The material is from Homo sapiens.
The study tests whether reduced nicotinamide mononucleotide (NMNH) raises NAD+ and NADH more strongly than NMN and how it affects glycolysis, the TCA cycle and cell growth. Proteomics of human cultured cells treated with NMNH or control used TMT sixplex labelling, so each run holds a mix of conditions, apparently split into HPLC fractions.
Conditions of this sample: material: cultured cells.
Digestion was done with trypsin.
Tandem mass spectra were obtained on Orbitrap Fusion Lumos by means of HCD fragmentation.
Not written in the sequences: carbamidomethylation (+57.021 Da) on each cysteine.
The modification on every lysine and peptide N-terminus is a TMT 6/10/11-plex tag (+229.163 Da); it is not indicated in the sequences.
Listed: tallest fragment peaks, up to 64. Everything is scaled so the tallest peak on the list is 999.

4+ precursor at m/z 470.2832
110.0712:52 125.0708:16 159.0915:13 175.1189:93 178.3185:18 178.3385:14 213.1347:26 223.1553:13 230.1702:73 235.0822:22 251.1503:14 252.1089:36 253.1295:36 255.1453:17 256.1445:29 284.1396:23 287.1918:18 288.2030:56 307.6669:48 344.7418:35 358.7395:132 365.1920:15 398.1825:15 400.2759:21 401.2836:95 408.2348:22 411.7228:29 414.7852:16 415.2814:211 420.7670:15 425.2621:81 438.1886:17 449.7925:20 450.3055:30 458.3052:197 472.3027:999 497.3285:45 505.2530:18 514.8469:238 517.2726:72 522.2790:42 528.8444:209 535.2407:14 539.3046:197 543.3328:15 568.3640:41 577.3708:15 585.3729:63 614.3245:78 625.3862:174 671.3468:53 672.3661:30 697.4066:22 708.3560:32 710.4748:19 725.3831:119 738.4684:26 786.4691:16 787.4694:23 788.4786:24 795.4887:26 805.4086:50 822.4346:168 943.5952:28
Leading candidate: EKLNIPWNHIR, probability 99%
PTMs: only the fixed ones
Formula: C81[13C]8H142N22[15N]2O20
Precursor error: -0.2 ppm
Intensity explained: 65%
Bond coverage: 9 of 10
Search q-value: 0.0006
Precursor neutral mass: 1877.104 Da
Specificity: one end was not made by the enzyme
Order taken from the database: E1-K2
Fragment annotation: b4^2 = 472.30 | b3^2 = 415.28 | b5^2 = 528.84 | y4 = 539.30 | y6 = 822.43 | b2^2 = 358.74 | y5 = 725.38 | y1 = 175.12 | y3 = 425.26 | tag ion = 230.17 | y2 = 288.20 | immonium H = 110.07 | y6-NH3 = 805.41 | y4-NH3 = 522.28 | b6-H2O^2 = 568.36 | internal NH = 252.11 | y5-NH3 = 708.36 | y6^2 = 411.72 | internal PW-CO = 256.14 | b4 = 943.60 | y3^2 = 213.13 | internal PW = 284.14 | y3-NH3 = 408.23 | internal WNH = 438.19 | internal PWN = 398.18 | internal NHI = 365.19 | b6^2 = 577.37 | internal PWNH = 535.24 | internal HI = 251.15 | immonium W = 159.09 | internal HI-CO = 223.16